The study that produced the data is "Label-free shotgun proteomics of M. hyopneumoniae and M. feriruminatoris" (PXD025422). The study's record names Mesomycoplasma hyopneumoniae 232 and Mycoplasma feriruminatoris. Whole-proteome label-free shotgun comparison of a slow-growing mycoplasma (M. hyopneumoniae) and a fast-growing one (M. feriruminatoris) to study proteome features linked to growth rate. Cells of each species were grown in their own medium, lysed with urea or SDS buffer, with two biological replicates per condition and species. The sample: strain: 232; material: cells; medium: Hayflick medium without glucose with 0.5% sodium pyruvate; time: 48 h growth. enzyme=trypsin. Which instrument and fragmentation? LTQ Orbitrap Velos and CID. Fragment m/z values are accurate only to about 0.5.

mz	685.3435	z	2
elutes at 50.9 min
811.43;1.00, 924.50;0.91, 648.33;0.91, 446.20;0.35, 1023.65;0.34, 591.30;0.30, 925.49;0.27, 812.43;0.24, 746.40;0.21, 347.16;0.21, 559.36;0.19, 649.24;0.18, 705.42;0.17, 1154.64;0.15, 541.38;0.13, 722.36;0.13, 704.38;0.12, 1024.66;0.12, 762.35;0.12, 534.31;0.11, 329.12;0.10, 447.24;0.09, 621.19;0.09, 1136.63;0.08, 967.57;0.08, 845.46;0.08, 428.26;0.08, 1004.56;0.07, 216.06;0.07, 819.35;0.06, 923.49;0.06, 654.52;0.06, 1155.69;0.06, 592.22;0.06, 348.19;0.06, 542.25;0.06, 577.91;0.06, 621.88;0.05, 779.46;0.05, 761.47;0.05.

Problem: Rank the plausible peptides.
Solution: NTMVIYGGSVNSK, probability 0.99

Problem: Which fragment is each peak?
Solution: 329.12 b3-H2O+; 347.16 b3+; 348.19 y3+; 428.26 b4-H2O+; 446.20 b4+; 447.24 y4+; 534.31 y5+; 541.38 b5-H2O+; 559.36 b5+; 577.91 y11++; 591.30 y6+; 592.22 y6+ 13C; 648.33 y7+; 649.24 y7+ 13C; 704.38 b6-H2O+; 705.42 b6-NH3+; 722.36 b6+; 761.47 b7-H2O+; 762.35 b7-NH3+; 779.46 b7+; 811.43 y8+; 812.43 y8+ 13C; 819.35 b8-NH3+; 923.49 b9+; 924.50 y9+; 925.49 y9+ 13C; 1004.56 b10-H2O+; 1023.65 y10+; 1024.66 y10+ 13C; 1136.63 b11+ or y11-H2O+; 1154.64 y11+; 1155.69 y11+ 13C

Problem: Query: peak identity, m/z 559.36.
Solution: The signal at m/z 559.36 corresponds to b5+, namely the first 5 residues (NTMVI), charge 1+.

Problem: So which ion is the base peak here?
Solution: Ion y8+ is the peak at m/z 811.43: the last 8 residues (YGGSVNSK), charge 1+.

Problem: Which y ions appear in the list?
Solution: y3, y4, y5, y6, y7, y8, y9, y10 and y11.